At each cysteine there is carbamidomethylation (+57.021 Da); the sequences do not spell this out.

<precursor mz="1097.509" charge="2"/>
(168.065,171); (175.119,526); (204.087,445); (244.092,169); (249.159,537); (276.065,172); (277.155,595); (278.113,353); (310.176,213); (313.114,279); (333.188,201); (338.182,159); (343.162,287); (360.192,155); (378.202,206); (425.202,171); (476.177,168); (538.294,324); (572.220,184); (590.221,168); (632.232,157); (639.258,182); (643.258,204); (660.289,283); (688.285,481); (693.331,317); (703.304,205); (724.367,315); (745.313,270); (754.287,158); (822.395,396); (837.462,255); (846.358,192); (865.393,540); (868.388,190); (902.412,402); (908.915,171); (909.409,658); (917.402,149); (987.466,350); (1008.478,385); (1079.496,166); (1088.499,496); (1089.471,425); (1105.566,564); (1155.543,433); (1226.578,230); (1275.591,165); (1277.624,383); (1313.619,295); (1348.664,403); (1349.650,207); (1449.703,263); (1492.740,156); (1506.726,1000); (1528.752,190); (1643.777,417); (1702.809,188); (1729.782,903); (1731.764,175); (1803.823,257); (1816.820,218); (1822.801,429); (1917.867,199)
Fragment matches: [(175.119, "y1"), (338.182, "y2"), (538.294, "y4"), (1105.566, "y9"), (1277.624, "y11"), (1348.664, "y12"), (1449.703, "y13"), (1506.726, "y14"), (1643.777, "y15"), (822.395, "y15++"), (1803.823, "y16"), (902.412, "y16++"), (987.466, "y18++"), (278.113, "b3"), (688.285, "b6"), (745.313, "b7"), (846.358, "b8"), (917.402, "b9"), (660.289, "a6"), (1088.499, "prec-H2O++"), (244.092, "internal AGN(deam)")]
Best hit: GYGICHGTAGN(deam)GYSFLSLYR - 98%
Theoretical neutral mass: 2192.9949 Da
Backbone bonds with an ion: 12 of 19
Taxon: Homo sapiens
Precursor neutral mass: 2193.003 Da

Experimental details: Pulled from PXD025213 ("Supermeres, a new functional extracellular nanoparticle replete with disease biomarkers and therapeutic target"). Sample origin: Homo sapiens. Extracellular nanoparticles (small extracellular vesicles, non-vesicular fractions, exomeres and supermeres) were isolated from DiFi colorectal cancer cells by sequential ultracentrifugation and iodixanol gradients. Their proteomes were compared by LC-MS/MS to define the protein content of supermeres. Protein digestion was performed with trypsin. The fragmentation method was HCD, and the measurements were made on Q Exactive Plus.